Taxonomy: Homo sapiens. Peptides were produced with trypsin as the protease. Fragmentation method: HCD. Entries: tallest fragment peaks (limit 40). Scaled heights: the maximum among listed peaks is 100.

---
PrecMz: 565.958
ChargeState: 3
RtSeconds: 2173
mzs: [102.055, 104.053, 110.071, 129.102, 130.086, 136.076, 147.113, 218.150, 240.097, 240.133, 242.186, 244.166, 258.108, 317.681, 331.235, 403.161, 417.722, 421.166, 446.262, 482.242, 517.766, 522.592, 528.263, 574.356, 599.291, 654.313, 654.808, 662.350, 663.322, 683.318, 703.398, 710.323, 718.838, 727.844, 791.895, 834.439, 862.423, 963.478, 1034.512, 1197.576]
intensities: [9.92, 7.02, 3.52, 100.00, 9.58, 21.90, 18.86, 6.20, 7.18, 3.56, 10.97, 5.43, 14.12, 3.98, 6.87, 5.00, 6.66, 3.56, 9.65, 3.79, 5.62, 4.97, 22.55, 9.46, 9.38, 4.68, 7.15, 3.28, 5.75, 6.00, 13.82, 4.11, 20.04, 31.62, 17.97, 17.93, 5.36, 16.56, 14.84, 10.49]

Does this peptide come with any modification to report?
No.

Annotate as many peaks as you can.
| m/z | ion |
|---|---|
| 147.113 | y1 +K |
| 218.150 | y2 +A |
| 331.235 | y3 +L |
| 446.262 | y4 +D |
| 574.356 | y5 +K |
| 703.398 | y6 +E |
| 834.439 | y7 +M |
| 417.722 | y7(2+) |
| 963.478 | y8 +E |
| 482.242 | y8(2+) |
| 1034.512 | y9 +A |
| 517.766 | y9(2+) |
| 1197.576 | y10 +Y |
| 599.291 | y10(2+) |
| 663.322 | y11(2+) +Q |
| 727.844 | y12(2+) +E |
| 791.895 | y13(2+) +K |
| 528.263 | y13(3+) |
| 242.186 | b2 +LK |
| 662.350 | b5 +EQY |
| 862.423 | b7 +AE |
| 683.318 | b11(2+) |
| 129.102 | y1-H2O |
| 130.086 | y1-NH3 |
| 654.313 | y11-H2O(2+) |
| 654.808 | y11-NH3(2+) |
| 718.838 | y12-H2O(2+) |
| 240.097 | internal EQ-H2O |
| 258.108 | internal EQ |
| 102.055 | imm E |
| 104.053 | imm M |
| 136.076 | imm Y |

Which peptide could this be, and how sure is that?
LKEQYAEMEKDLAK, 99%